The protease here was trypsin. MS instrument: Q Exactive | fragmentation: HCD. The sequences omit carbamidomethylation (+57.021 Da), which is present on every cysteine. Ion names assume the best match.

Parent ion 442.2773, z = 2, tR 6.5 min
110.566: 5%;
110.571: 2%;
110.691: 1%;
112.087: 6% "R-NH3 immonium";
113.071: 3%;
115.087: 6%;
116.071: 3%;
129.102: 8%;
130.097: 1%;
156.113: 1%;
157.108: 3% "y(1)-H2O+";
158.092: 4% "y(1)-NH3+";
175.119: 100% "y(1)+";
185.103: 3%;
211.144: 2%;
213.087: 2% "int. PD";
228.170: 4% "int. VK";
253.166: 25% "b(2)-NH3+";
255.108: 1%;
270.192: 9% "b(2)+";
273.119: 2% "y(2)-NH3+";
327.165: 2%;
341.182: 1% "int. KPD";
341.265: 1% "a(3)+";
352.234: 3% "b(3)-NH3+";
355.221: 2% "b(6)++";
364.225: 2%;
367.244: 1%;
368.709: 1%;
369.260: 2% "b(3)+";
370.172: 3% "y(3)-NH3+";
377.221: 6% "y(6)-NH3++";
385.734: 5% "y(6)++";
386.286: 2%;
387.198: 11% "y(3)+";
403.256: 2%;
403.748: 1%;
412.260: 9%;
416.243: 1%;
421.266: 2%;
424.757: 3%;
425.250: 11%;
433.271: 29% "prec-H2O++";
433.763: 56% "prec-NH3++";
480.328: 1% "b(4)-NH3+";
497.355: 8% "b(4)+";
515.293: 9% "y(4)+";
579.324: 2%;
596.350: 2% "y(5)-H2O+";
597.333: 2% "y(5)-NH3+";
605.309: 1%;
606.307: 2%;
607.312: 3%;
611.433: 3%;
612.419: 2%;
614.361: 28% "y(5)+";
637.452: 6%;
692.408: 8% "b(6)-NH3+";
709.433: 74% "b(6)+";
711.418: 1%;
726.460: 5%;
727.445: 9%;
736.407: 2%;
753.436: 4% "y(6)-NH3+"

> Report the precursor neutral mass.
Using (m/z − 1.00728) × 2, the mass is 882.540 Da.

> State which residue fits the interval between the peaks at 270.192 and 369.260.
Subtraction gives 99.068, which matches the residue mass of valine (V) (99.068).

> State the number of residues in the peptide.
Length: 7 residues.

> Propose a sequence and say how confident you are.
IRVKPDR (near certain)

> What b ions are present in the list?
b2, b3, b4 and b6.

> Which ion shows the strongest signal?
m/z 175.119 corresponds to y(1)+, i.e. the last residue (R), charge 1+.

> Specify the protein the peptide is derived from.
Electron transfer flavoprotein subunit beta (ETFB, P38117), residues 20 to 26.

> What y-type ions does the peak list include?
y1, y3, y4, y5 and y6.